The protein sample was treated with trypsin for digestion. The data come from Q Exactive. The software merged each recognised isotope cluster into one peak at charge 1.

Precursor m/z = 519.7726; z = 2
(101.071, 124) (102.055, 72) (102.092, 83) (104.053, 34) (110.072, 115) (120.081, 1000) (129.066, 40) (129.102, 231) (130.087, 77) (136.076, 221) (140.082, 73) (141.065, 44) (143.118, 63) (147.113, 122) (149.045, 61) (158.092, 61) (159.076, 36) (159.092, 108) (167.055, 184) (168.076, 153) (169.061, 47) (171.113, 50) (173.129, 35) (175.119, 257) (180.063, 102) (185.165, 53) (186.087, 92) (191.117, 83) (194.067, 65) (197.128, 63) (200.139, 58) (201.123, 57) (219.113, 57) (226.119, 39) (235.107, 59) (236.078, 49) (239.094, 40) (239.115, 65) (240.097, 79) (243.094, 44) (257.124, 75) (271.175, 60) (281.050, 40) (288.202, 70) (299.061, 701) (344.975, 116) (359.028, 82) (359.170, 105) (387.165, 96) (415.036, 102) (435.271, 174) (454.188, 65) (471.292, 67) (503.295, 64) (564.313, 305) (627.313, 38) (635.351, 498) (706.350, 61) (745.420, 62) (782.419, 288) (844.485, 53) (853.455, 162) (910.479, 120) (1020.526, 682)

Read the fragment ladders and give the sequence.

Precursor m/z 519.7726 at 2+ works out to 1037.531 Da neutral mass.

y ladder, starting at 19.018 for water plus a proton, read from the C-terminus:
y1 175.119: +156.101 = R
y2 288.202: +113.083 = L/I
y3 435.271: +147.069 = F
y4 564.313: +129.042 = E
y5 635.351: +71.038 = A
y6 782.419: +147.068 = F
y7 853.455: +71.036 = A
y8 910.479: +57.024 = G
What remains between the final y ion and the whole peptide (MH+)? 128.06 = Q

b fragments, read from the N-terminus, starting with one proton (1.007):
b2 186.087: +185.080 = a gap consistent with A + N, or G + Q
b3 257.124: +71.037 = A

The peptide in the match is QGAFAEFLR, at 1037.529 Da by calculation. The ladders do not distinguish L from I.

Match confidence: 99%
Marked peaks:
175.119  y(1)
288.202  y(2)
435.271  y(3)
564.313  y(4)
635.351  y(5)
782.419  y(6)
853.455  y(7)
910.479  y(8)
186.087  b(2)
257.124  b(3)
271.175  y(2)-NH3
168.076  b(2)-H2O
169.061  b(2)-NH3
239.115  b(3)-H2O
240.097  b(3)-NH3
387.165  b(4)-NH3
101.071  a(1)
158.092  a(2)
129.066  internal-GA
191.117  internal-AF-CO
219.113  internal-AF
102.055  imm E
120.081  imm F